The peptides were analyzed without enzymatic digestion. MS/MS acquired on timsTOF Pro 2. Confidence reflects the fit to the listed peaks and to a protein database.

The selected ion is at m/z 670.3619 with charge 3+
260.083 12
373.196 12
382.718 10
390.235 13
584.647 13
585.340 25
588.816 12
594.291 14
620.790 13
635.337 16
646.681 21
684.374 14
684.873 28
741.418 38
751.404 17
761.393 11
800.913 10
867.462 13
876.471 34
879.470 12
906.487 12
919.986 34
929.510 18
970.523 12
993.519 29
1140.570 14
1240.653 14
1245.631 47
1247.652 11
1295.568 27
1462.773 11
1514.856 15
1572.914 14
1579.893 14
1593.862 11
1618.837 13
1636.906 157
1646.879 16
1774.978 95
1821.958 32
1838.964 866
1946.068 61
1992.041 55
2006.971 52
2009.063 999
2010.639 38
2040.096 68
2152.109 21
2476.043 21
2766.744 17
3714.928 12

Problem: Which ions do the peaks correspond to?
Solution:
y3 +RKS: 390.235
y6++ +M[+15.9949]KV: 382.718
y7 +D: 879.470
y8 +N: 993.519
y9 +F: 1140.570
y11++ +KV: 684.374
y13 +VI: 1579.893
y14 +G: 1636.906
y15++ +D: 876.471
y15+++: 584.647
y16 +S: 1838.964
y16++: 919.986
y17+++ +V: 646.681
b12: 1245.631
y8-CH4SO: 929.510
y12-H2O: 1462.773
y14-CH4SO: 1572.914
y15-H2O++: 867.462
y16-CH4SO: 1774.978
y16-NH3: 1821.958
precursor: 2009.063
SDG internal: 260.083

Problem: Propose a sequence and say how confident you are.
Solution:
- AVSDGVIKVFNDM[+15.9949]KVRKS [99%]